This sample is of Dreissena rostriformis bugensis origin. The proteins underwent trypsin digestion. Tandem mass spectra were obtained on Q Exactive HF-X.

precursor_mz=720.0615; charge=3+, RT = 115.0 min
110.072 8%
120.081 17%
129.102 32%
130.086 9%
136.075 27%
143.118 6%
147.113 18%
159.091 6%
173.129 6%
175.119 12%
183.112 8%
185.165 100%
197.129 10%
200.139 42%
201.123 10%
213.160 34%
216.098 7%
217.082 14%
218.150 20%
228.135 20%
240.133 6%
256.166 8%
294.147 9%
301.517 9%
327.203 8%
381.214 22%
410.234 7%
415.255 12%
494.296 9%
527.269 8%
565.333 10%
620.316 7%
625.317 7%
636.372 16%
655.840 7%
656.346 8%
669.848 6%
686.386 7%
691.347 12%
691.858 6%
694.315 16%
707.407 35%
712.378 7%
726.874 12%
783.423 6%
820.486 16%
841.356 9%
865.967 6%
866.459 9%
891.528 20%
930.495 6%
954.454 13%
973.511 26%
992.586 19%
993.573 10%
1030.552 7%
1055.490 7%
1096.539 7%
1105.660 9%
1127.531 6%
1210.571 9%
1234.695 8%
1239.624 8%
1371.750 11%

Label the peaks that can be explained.
H immonium (110.072), y1-18 (129.102), y1-17 (130.086), Y immonium (136.075), y1 (147.113), a2 (185.165), y2-18 (200.139), y2-17 (201.123), b2 (213.160), int(SE) (217.082), y2 (218.150), int(ALA) (256.166), int(ALAA) (327.203), y3 (381.214), y4 (494.296), b9^2+ (527.269), y5 (565.333), b11-18^2+ (625.317), y6 (636.372), b12^2+ (669.848), y13^2+ (686.386), y7 (707.407), y8 (820.486), y9 (891.528), y18^2+ (973.511), y10 (992.586), y11 (1105.660), y12 (1234.695), y13 (1371.750)

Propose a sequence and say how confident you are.
  VLSETEKHELTALAAALYAK - almost certain

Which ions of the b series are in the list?
b2, b9 and b12.

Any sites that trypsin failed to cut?
Missed cleavage count: 1; located after K7.

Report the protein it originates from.
Propionyl-CoA carboxylase alpha chain, mitochondrial (DPMN_138067, A0A9D4JEA1, Dreissena polymorpha), residues 487 to 506.